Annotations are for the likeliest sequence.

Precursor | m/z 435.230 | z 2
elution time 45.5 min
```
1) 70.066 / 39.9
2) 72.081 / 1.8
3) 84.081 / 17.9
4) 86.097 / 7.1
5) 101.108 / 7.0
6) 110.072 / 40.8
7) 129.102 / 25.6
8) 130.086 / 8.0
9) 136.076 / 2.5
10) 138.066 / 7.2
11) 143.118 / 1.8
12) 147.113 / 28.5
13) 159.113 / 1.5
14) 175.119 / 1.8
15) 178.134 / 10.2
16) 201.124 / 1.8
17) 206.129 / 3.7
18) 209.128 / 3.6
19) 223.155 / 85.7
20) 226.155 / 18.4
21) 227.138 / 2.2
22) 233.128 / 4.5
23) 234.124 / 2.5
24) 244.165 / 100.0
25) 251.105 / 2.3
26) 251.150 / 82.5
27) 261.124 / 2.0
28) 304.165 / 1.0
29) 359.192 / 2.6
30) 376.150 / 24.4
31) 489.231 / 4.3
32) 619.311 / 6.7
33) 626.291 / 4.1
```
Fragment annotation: 147.113 y1+ +K, 244.165 y2+ +P, 359.192 y3+ +D, 619.311 y5+ +PY, 251.150 b2+ +HL, 626.291 b5+ +PYD, 129.102 y1-H2O+, 130.086 y1-NH3+, 226.155 y2-H2O+, 227.138 y2-NH3+, 223.155 a2+, 233.128 PY-CO internal, 261.124 PY internal, 376.150 PYD internal, 489.231 LPYD internal, 70.066 Imm-P, 84.081 Imm-K-NH3, 86.097 Imm-L/I, 101.108 Imm-K, 110.072 Imm-H, 136.076 Imm-Y
Likeliest peptide: HLPYDPK
Posterior probability: 0.98
Close rivals: -
Bonds covered: 4 of 6

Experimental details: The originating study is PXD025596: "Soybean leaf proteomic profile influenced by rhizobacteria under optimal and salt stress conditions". Species: Glycine max. Sample conditions: material: leaf; setting: growth chamber, vermiculite; time: 28 days after planting. Proteins were cut into peptides with trypsin. The measurements were made on Q Exactive HF.